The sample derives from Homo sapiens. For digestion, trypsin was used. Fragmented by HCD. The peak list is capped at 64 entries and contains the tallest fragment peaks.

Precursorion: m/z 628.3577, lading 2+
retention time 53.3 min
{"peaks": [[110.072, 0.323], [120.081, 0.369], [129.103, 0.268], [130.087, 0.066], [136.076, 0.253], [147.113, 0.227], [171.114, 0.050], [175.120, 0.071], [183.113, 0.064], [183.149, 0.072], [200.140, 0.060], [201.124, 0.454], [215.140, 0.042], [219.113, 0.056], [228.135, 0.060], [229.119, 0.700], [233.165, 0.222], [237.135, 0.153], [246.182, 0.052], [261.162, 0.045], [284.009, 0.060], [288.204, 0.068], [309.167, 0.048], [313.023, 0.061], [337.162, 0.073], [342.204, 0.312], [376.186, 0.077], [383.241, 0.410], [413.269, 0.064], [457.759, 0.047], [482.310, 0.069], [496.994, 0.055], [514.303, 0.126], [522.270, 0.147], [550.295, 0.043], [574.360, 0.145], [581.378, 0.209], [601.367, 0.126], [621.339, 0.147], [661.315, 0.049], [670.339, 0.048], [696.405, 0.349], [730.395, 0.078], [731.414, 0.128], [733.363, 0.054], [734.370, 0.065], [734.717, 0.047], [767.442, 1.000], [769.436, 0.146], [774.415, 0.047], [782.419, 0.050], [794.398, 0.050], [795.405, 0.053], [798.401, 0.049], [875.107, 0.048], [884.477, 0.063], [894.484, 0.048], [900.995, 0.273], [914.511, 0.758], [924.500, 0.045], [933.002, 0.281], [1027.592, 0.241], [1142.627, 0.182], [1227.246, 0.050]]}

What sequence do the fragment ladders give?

The neutral mass is 1254.701 Da for the 2+ precursor at m/z 628.3577.

y ions: C-terminus first, starting mass water plus a proton (19.018):
y1 147.113: +128.095 = K
y2 246.182: +99.069 = V
y3 383.241: +137.059 = H
y4 482.310: +99.069 = V
y5 581.378: +99.068 = V
y6 696.405: +115.027 = a gap consistent with D
y7 767.442: +71.037 = A
y8 914.511: +147.069 = F
y9 1027.592: +113.081 = L/I
y10 1142.627: +115.035 = D
Delta mass, final y ion to intact peptide (MH+): 113.08 = L/I

b ladder, starting at 1.007 for a proton, read from the N-terminus:
b2 229.119: +228.112 = a mass that would fit D + L/I, or E + V, or M + P
b3 342.204: +113.085 = L/I

Combined: LDLFA[115.027 Da]VVHVK. These steps give only the mass of each gap. I and L are not distinguished.

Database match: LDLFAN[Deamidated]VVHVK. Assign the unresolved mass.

N[Deamidated] weighs 115.027, for the gap of 115.027.
Total: 1254.697 Da calculated, 1254.701 Da from the precursor.

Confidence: 99%
Assignments: 110.072 [Imm-H]; 120.081 [Imm-F]; 129.103 [y1-H2O]; 130.087 [y1-NH3]; 147.113 [y1]; 201.124 [a2]; 219.113 [int FA]; 229.119 [b2]; 233.165 [int LF-CO]; 237.135 [int VH]; 246.182 [y2]; 261.162 [int LF]; 342.204 [b3]; 376.186 [int DLF]; 383.241 [y3]; 457.759 [y8^2]; 482.310 [y4]; 514.303 [y9^2]; 581.378 [y5]; 696.405 [y6]; 767.442 [y7]; 914.511 [y8]; 1027.592 [y9]; 1142.627 [y10]